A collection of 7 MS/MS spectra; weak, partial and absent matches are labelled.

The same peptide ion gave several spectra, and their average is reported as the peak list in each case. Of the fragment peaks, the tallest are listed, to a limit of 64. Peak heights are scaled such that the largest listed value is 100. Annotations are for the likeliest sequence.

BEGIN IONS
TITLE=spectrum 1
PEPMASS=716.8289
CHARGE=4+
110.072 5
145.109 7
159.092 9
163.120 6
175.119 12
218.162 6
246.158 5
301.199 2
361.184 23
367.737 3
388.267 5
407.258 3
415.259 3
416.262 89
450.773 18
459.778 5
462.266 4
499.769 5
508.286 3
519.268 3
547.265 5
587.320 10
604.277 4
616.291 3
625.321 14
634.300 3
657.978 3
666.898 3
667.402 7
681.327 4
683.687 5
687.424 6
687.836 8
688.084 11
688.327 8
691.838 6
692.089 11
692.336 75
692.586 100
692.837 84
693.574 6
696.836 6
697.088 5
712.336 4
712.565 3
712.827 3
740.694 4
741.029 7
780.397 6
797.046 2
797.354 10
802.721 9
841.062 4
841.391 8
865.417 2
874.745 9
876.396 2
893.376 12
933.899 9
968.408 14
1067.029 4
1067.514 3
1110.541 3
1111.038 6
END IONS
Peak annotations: y1 (175.119), y4 (462.266), y5++ (367.737), y6++ (416.262), y7++ (499.769), y17+++ (657.978), b1 (246.158), b2 (361.184), b3 (547.265), b4 (634.300), b7 (893.376), b10++ (604.277), b14++ (797.354), b16++ (876.396), b17++ (933.899), y6-H2O++ (407.258), y7-H3PO4++ (450.773), y8-H3PO4++ (508.286), y10-H3PO4++ (587.320), y14-H3PO4++ (780.397), y20-H3PO4++ (1067.029), y21-H3PO4++ (1110.541), b4-H2O (616.291), b18-H3PO4++ (968.408), a1 (218.162), a3 (519.268), precursor-H3PO4++++ (692.336), precursor-H2O++++ (712.336), precursor-NH3++++ (712.565), imm. W (159.092), tag ion (145.109), precursor-H3PO4++++ 13C (692.586), precursor-H3PO4++++ 13C2 (692.837), precursor-NH3++++ 13C (712.827), y20-H3PO4++ 13C (1067.514), y21-H3PO4++ 13C (1111.038)
Leading candidate: [iTRAQ4plex]-TDWSSGDASRPSSDSADS[Phospho]PK[iTRAQ4plex]SSLR
Probability correct: 0.98
Calculated mass: 2863.2865 Da | Source protein: Rho guanine nucleotide exchange factor 12 (Arhgef12, Q8R4H2) | Position in protein: 292-315 | Taxon: Mus musculus | Stretches of unproven order: S5-D7, A8-R10, P11-D14, S15-A16, S21-L23

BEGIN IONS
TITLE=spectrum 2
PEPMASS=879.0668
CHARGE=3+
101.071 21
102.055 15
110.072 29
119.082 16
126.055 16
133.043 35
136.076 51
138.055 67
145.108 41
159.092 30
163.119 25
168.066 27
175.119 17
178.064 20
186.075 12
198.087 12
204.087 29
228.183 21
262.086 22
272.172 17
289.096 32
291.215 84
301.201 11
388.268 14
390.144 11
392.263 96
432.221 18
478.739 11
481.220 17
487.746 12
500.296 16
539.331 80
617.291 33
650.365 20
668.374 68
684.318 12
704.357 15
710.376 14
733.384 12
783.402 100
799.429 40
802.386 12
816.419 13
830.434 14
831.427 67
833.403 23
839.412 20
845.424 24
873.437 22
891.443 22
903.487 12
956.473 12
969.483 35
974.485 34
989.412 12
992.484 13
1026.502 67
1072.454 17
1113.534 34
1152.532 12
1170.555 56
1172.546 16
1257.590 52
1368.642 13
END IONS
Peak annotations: y1 (291.215), y2 (392.263), y3 (539.331), y4 (668.374), y5 (783.402), y6 (969.483), y7 (1026.502), y8 (1113.534), y9 (1170.555), y10 (1257.590), y4-H2O (650.365), internal-TC[Carbamidomethyl] (262.086), internal-C[Carbamidomethyl]Q (289.096), internal-TC[Carbamidomethyl]Q (390.144), imm. Q (101.071), imm. E (102.055), imm. C(cam) (133.043), imm. Y (136.076), imm. W (159.092), tag ion (145.108)
Leading candidate: [iTRAQ4plex]-S[Phospho]K[iTRAQ4plex]GAGGYTC[Carbamidomethyl]QSGSGWDEFTK[iTRAQ4plex]
Probability correct: 0.40
Not ruled out: [iTRAQ4plex]-SK[iTRAQ4plex]GAGGYT[Phospho]C[Carbamidomethyl]QSGSGWDEFTK[iTRAQ4plex] (prob. 0.30); [iTRAQ4plex]-SK[iTRAQ4plex]GAGGY[Phospho]TC[Carbamidomethyl]QSGSGWDEFTK[iTRAQ4plex] (prob. 0.25)
Source protein: Desmoplakin (Dsp, E9Q557) | Position in protein: 178-197 | Taxon: Mus musculus

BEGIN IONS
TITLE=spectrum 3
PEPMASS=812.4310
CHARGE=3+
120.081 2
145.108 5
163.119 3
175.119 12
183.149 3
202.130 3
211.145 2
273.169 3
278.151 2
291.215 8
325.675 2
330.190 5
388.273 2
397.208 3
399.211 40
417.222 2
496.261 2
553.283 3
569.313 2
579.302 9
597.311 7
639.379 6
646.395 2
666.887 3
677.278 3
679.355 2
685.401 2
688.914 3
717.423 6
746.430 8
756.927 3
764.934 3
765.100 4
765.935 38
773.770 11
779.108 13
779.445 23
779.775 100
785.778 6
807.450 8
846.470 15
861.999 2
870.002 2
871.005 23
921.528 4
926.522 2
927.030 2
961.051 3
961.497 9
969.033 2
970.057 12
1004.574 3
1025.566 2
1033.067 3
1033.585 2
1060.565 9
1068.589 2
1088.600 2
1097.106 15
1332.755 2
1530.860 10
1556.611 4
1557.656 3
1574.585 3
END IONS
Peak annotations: y1 (175.119), y6 (646.395), y7 (717.423), y8 (846.470), y9 (961.497), y10 (1060.565), y11 (1332.755), y11++ (666.887), y13 (1530.860), y13++ (765.935), y15++ (871.005), y16++ (921.528), y17++ (970.057), b1 (202.130), b2 (273.169), b3 (330.190), y13-H2O++ (756.927), y15-H2O++ (861.999), y17-H2O++ (961.051), y18-H3PO4++ (1004.574), y19-H3PO4++ (1033.067), y20-H3PO4++ (1068.589), b4-H3PO4 (399.211), b5-H3PO4 (496.261), b6-H3PO4 (597.311), b6-H2O (677.278), b8-H3PO4 (807.450), b11-H3PO4++ (639.379), b11-H2O++ (679.355), b12-H3PO4++ (688.914), b13-H3PO4++ (746.430), b19-H3PO4++ (1025.566), precursor-H3PO4+++ (779.775), internal-PL-CO (183.149), internal-PL (211.145), internal-PTK[iTRAQ4plex]VD (685.401), tag ion (145.108), y19-H3PO4++ 13C (1033.585)
Leading candidate: [iTRAQ4plex]-GAGS[Phospho]PTPLPTK[iTRAQ4plex]VDEATSGLIR
Probability correct: 0.95
Not ruled out: [iTRAQ4plex]-GAGSPT[Phospho]PLPTK[iTRAQ4plex]VDEATSGLIR (prob. 0.05)
Calculated mass: 2434.2712 Da | Source protein: BRD4-interacting chromatin-remodeling complex-associated protein (Bicra, F8VPZ9) | Position in protein: 1424-1444 | Taxon: Mus musculus | Stretches of unproven order: P7-L8, P9-T10, T16-I20

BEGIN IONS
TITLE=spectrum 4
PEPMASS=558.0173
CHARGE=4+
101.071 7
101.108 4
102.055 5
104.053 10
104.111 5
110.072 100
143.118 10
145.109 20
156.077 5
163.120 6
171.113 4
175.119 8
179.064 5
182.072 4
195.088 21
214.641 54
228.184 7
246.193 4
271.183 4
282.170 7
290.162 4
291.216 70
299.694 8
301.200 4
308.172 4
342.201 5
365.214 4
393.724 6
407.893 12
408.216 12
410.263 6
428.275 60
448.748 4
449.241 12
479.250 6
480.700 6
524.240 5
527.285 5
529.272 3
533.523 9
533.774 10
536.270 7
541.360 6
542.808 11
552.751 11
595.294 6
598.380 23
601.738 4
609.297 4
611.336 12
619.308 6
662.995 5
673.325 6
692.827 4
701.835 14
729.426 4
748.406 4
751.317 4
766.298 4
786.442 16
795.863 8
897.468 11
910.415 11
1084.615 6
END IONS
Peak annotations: y1 (291.216), y2 (428.275), y2++ (214.641), y3 (541.360), y3++ (271.183), y4 (598.380), y4++ (299.694), y5 (729.426), y5++ (365.214), y6 (786.442), y6++ (393.724), y9 (1084.615), y9++ (542.808), y10++ (611.336), y10+++ (407.893), b1 (282.170), b11++ (601.738), y2-H2O (410.263), y7-NH3 (897.468), y7-NH3++ (449.241), b3-H3PO4 (408.216), b4-H3PO4 (479.250), b5-H3PO4 (536.270), b9-H3PO4 (910.415), b10-H3PO4++ (524.240), b11-H3PO4++ (552.751), b12-H3PO4++ (609.297), b13-H3PO4++ (673.325), b14-H3PO4++ (701.835), b16-H3PO4++ (795.863), precursor-H3PO4++++ (533.523), internal-GL-CO (143.118), internal-GL (171.113), internal-HG (195.088), internal-HGL (308.172), imm. Q (101.071), imm. E (102.055), imm. M (104.053), imm. H (110.072), tag ion (145.109), precursor-H3PO4++++ 13C (533.774)
Leading candidate: [iTRAQ4plex]-HGS[Phospho]AGTSGEHGLQGMGLHK[iTRAQ4plex]
Probability correct: 0.60
Not ruled out: [iTRAQ4plex]-HGSAGTS[Phospho]GEHGLQGMGLHK[iTRAQ4plex] (prob. 0.25); [iTRAQ4plex]-HGSAGT[Phospho]SGEHGLQGMGLHK[iTRAQ4plex] (prob. 0.10)
Source protein: Ataxin-1 (Atxn1, P54254) | Position in protein: 60-78 | Taxon: Mus musculus

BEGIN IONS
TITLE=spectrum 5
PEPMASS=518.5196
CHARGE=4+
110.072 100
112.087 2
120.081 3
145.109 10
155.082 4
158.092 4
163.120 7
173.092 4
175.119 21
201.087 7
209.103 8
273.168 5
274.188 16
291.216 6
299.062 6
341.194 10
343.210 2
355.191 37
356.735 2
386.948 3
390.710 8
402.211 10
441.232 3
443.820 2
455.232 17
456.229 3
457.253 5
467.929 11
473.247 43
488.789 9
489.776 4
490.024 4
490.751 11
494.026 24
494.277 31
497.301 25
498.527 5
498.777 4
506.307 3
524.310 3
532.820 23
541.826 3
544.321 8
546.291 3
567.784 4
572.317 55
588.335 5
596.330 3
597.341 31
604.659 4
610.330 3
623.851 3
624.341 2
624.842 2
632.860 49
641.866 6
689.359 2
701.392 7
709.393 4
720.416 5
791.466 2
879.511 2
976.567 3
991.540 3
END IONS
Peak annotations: y1 (175.119), y2 (274.188), y9++ (546.291), b1 (273.168), b2 (402.211), b3 (473.247), b4 (572.317), b5++ (355.191), b6++ (390.710), b7++ (455.232), b8++ (490.751), b10++ (567.784), y1-NH3 (158.092), y3-H3PO4 (343.210), y4-H3PO4 (457.253), y9-H3PO4++ (497.301), y10-H3PO4++ (532.820), y11-H3PO4++ (597.341), y12-H3PO4++ (632.860), y13-H3PO4++ (701.392), a4 (544.321), precursor-H3PO4++++ (494.026), internal-PG (155.082), internal-EA-CO (173.092), internal-EA (201.087), internal-HA (209.103), imm. H (110.072), imm. R-NH3 (112.087), tag ion (145.109), precursor-H3PO4++++ 13C (494.277)
Leading candidate: [iTRAQ4plex]-QEAVHAEAPGLLRNS[Phospho]VR
Probability correct: 0.99
Calculated mass: 2070.0493 Da | Source protein: Myotubularin-related protein 12 (Mtmr12, Q80TA6) | Position in protein: 685-701 | Taxon: Mus musculus | Stretches of unproven order: P9-G10, L11-S15

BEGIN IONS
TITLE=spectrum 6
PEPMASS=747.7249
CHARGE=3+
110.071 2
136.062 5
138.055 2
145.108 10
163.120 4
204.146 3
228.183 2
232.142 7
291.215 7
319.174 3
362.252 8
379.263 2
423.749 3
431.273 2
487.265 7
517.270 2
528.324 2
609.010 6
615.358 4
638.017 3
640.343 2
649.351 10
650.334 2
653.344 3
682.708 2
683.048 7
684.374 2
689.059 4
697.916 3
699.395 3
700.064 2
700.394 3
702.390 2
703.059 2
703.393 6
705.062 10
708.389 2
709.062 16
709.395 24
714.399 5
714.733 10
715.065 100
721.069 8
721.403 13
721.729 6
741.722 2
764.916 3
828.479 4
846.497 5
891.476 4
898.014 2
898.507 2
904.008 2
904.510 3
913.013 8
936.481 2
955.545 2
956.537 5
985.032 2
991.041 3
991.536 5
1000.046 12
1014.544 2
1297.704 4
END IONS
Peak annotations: y1 (291.215), y2 (362.252), b1 (232.142), b2 (319.174), b4 (487.265), b6 (846.497), b6++ (423.749), b13++ (764.916), y3-H3PO4 (431.273), y5-H3PO4 (615.358), y8-H3PO4 (955.545), y12-H3PO4 (1297.704), y12-H3PO4++ (649.351), y16-H3PO4++ (913.013), y17-H3PO4++ (956.537), b6-H2O (828.479), b16-H3PO4++ (891.476), a1 (204.146), precursor-H3PO4+++ (715.065), precursor-H2O+++ (741.722), internal-PASK[iTRAQ4plex] (528.324), tag ion (145.108)
Leading candidate: [iTRAQ4plex]-SSPASK[iTRAQ4plex]PGSTPSRPSS[Phospho]AK[iTRAQ4plex]
Probability correct: 0.75
Not ruled out: [iTRAQ4plex]-SSPASK[iTRAQ4plex]PGSTPSRPS[Phospho]SAK[iTRAQ4plex] (prob. 0.20)
Source protein: Microtubule-associated protein RP/EB family member 2 (Mapre2, Q8R001) | Position in protein: 207-224 | Taxon: Mus musculus

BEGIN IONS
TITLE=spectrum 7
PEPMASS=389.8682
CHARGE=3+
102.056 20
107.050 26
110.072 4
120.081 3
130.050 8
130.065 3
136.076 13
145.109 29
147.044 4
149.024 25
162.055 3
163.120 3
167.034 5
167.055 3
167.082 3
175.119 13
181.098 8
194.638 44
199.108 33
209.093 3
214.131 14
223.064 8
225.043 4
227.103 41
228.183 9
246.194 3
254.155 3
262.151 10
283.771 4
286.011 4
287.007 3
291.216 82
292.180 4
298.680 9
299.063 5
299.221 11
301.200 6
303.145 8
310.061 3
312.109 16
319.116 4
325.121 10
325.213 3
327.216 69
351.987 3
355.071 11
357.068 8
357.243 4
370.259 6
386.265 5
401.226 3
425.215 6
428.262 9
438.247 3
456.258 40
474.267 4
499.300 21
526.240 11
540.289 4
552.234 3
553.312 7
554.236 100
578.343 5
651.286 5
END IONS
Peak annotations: y1 (291.216), y2++ (194.638), b1 (312.109), b3 (554.236), b4 (651.286), y2-H2O (370.259), y3-H2O (499.300), y4-H2O++ (298.680), b2-H3PO4 (327.216), b3-H3PO4 (456.258), b4-H3PO4 (553.312), a3 (526.240), internal-EP-CO (199.108), internal-EP-H2O (209.093), internal-EP (227.103), imm. E (102.056), tag ion (145.109)
Leading candidate: [iTRAQ4plex]-S[Phospho]LEPEPK[iTRAQ4plex]
Probability correct: 0.99
Calculated mass: 1166.5828 Da | Source protein: FH1/FH2 domain-containing protein 1 (Fhod1, Q6P9Q4) | Position in protein: 514-520 | Taxon: Mus musculus | Stretches of unproven order: L2-E3

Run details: The sample was obtained from Mus musculus. The fragmentation method was HCD.